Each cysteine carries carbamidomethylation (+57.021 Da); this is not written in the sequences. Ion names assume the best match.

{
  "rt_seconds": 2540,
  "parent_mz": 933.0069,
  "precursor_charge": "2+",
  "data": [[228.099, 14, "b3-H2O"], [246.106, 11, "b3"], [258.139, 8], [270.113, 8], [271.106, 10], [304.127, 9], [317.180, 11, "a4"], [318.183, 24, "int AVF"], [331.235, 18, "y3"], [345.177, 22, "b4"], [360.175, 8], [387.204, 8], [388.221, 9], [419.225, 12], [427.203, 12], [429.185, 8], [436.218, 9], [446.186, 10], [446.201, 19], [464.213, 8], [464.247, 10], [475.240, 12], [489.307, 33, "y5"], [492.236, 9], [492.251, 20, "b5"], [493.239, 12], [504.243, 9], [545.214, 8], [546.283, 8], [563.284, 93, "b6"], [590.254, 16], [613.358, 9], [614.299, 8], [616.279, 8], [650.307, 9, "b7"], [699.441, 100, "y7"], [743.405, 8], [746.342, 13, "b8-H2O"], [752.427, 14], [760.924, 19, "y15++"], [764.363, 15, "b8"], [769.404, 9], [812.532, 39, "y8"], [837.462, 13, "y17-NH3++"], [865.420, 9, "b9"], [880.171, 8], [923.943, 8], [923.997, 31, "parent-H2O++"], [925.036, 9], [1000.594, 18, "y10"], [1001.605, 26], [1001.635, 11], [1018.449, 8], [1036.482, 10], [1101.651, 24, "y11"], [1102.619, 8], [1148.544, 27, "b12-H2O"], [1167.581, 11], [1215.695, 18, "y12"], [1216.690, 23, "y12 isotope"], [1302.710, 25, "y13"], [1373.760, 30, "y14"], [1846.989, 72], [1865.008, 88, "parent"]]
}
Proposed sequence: SSAVFASNTSTLPITGLAK
Est. probability: 0.99
Mods: none | Error: +2.7 ppm | Bond coverage: 11 of 18 | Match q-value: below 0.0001 | Protein match: enoyl-CoA hydratase (fadB, Q578S1) | Position in protein: 433-451 | Taxon: Brucella abortus | Precursor neutral mass: 1863.999 Da | Stretches of unproven order: S1-A3, S10-T11, P13-I14, T15-G16, L17-K19

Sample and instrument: This one is from Brucella abortus. Conditions of this sample: material: cell lysate; extract: Strep-tag affinity pull-down of MpcA (MagStrep XT beads). Proteins were cut into peptides with trypsin. MS instrument: timsTOF Pro.